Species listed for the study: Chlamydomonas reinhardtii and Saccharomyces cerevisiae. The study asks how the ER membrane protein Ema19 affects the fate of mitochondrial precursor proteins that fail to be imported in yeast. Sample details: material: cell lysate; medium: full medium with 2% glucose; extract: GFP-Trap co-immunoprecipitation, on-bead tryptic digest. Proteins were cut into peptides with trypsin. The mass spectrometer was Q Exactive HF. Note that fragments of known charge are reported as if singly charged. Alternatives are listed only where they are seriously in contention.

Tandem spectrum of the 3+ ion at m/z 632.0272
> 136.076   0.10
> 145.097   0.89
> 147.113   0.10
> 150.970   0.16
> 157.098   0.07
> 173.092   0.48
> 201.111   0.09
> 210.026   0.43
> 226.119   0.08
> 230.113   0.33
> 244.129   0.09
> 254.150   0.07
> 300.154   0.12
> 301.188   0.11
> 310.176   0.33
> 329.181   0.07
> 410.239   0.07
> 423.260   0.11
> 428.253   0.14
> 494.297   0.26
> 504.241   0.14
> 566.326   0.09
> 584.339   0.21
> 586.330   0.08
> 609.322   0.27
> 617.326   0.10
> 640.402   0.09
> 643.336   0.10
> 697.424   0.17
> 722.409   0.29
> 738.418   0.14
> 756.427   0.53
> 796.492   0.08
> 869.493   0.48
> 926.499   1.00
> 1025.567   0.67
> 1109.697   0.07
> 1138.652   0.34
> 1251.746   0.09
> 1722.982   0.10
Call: TAGVADKLIVGFLDALYK (prob. 99%)
Error: -0.7 ppm; Share of listed intensity explained: 73%; Organism: Saccharomyces cerevisiae; Order not fixed by the main ion series: T1-A2, A5-K7, G11-F12
Assignments:
> 136.076   0.10 Y immonium
> 145.097   0.89 a2
> 147.113   0.10 y1
> 150.970   0.16 ?
> 157.098   0.07 int(GV)
> 173.092   0.48 b2
> 201.111   0.09 ?
> 210.026   0.43 ?
> 226.119   0.08 ?
> 230.113   0.33 b3
> 244.129   0.09 int(DK)
> 254.150   0.07 ?
> 300.154   0.12 int(LDA)
> 301.188   0.11 a4
> 310.176   0.33 y2
> 329.181   0.07 b4
> 410.239   0.07 ?
> 423.260   0.11 y3
> 428.253   0.14 int(ADKL)
> 494.297   0.26 y4
> 504.241   0.14 ?
> 566.326   0.09 ?
> 584.339   0.21 ?
> 586.330   0.08 ?
> 609.322   0.27 y5
> 617.326   0.10 ?
> 640.402   0.09 ?
> 643.336   0.10 b7
> 697.424   0.17 ?
> 722.409   0.29 y6
> 738.418   0.14 b8-H2O
> 756.427   0.53 b8
> 796.492   0.08 ?
> 869.493   0.48 ?
> 926.499   1.00 y8
> 1025.567   0.67 y9
> 1109.697   0.07 ?
> 1138.652   0.34 y10
> 1251.746   0.09 y11
> 1722.982   0.10 ?